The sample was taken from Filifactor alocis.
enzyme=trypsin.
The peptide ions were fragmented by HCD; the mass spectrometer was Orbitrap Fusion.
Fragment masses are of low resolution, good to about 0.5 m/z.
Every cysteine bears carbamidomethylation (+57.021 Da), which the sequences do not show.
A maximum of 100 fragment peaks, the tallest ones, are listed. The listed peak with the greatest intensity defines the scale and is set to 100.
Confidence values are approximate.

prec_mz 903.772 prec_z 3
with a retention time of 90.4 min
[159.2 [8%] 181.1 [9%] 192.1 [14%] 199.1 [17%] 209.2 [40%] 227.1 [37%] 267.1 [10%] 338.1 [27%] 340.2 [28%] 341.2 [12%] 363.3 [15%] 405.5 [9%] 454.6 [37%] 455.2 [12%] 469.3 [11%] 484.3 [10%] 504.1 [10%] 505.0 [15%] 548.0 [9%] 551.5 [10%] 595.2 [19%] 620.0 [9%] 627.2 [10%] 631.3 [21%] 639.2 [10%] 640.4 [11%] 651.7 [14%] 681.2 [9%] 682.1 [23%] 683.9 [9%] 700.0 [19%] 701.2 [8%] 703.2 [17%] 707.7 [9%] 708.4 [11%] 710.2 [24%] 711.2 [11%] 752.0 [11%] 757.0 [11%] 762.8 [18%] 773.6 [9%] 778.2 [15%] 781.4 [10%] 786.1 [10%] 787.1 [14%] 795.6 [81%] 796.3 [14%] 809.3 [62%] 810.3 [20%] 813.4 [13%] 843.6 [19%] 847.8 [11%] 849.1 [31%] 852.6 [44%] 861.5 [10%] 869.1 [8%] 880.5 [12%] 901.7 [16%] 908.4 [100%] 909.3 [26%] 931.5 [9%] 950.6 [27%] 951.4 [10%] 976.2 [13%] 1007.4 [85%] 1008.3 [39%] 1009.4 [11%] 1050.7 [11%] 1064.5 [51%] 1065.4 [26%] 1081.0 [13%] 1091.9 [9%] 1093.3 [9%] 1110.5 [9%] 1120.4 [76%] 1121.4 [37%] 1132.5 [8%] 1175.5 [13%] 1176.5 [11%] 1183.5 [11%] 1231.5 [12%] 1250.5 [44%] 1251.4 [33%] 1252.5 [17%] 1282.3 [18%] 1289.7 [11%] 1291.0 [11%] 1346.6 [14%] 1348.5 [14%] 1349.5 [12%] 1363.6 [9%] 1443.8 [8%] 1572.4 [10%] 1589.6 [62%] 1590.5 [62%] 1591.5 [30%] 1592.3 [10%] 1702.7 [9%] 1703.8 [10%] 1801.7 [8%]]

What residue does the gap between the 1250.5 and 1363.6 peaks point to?
They sit 113.1 apart, and that matches leucine or isoleucine (L/I) (residue mass 113.1).

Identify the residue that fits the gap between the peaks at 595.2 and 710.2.
The spacing of 115.0 matches aspartate (D), whose residue mass is 115.0.

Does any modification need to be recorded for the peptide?
Negative.

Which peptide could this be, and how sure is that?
{"AHEEGADVVVLPELWNTAFHMSEK": 0.99}

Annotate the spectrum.
159.2 = immonium W, 181.1 = a_2, 209.2 = b_2, 338.1 = b_3, 363.3 = y_3, 405.5 = b_8^2, 454.6 = b_9^2, 504.1 = b_10^2, 595.2 = b_6, 631.3 = y_5, 710.2 = b_7, 711.2 = b_7 isotope, 778.2 = y_6, 795.6 = y_13^2, 809.3 = b_8, 810.3 = b_8 isotope, 849.1 = y_7, 901.7 = y_15^2, 908.4 = b_9, 909.3 = b_9 isotope, 1007.4 = b_10, 1008.3 = b_10 isotope, 1064.5 = y_9, 1065.4 = y_9 isotope, 1120.4 = b_11, 1121.4 = b_11 isotope, 1250.5 = y_10, 1251.4 = y_10 isotope, 1282.3 = b_23^2, 1346.6 = b_13, 1363.6 = y_11, 1589.6 = y_13, 1590.5 = y_13 isotope, 1702.7 = y_14, 1703.8 = y_14 isotope, 1801.7 = y_15

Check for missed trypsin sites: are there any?
Zero.

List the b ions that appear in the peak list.
b2, b3, b6, b7, b8, b9, b10, b11, b13 and b23.

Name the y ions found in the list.
y3, y5, y6, y7, y9, y10, y11, y13, y14 and y15.